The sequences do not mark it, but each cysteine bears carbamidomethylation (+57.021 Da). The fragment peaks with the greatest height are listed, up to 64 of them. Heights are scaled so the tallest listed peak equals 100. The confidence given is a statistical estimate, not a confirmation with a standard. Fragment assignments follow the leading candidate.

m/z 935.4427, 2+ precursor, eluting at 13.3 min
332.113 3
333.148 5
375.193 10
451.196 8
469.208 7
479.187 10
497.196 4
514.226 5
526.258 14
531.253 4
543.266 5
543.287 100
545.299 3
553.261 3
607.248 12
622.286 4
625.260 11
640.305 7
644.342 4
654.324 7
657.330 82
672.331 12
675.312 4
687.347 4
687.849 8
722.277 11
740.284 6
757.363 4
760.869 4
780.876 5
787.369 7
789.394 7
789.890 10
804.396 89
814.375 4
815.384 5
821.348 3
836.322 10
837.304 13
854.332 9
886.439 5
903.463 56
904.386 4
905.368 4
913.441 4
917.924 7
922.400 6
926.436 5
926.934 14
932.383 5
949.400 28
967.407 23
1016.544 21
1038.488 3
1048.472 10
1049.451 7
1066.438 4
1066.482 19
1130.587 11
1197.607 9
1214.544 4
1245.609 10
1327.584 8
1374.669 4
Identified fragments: 375.193 (y3 +NNK), 543.287 (y5 +PA), 657.330 (y6 +N), 804.396 (y7 +F), 903.463 (y8 +V), 1016.544 (y9 +L), 1130.587 (y10 +N), 1245.609 (y11 +D), 687.347 (y12^2 +Q), 760.869 (y13^2 +F), 789.394 (y14^2 +G), 497.196 (b4), 625.260 (b5 +Q), 740.284 (b6 +D), 854.332 (b7 +N), 967.407 (b8 +L), 1066.482 (b9 +V), 1327.584 (b11 +FN), 526.258 (y5-NH3), 640.305 (y6-NH3), 787.369 (y7-NH3), 886.439 (y8-NH3), 780.876 (y14-NH3^2), 479.187 (b4-H2O), 607.248 (b5-H2O), 722.277 (b6-H2O), 836.322 (b7-H2O), 837.304 (b7-NH3), 949.400 (b8-H2O), 1048.472 (b9-H2O), 1049.451 (b9-NH3), 469.208 (a4), 1038.488 (a9), 926.436 (precursor-H2O^2), 926.934 (precursor-NH3^2), 789.890 (y14^2 iso1)
ID: EYGFQDNLVFNPANNK, probability 0.99
Bond coverage: 11 of 15; From protein: Cilia- and flagella-associated protein 251 (Cfap251, E9Q743); Location: 542-557; Taxon: Mus musculus

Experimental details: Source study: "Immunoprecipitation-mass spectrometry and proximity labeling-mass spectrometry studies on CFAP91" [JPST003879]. The biological material was derived from Mus musculus. The study asks which proteins interact with or lie close to the radial spoke 3 protein CFAP91 in mouse testis and sperm. Testis lysates from wild-type mice and from Cfap91 knockout mice rescued with a CFAP91-BioID2-3xFLAG transgene were immunoprecipitated with anti-FLAG. Sperm from the same genotypes were biotin-labelled and streptavidin pull-downs were analysed by LC-MS/MS. Experimental condition: method: nanoLC-MS/MS, timsTOF Pro. Protein digestion was performed with trypsin.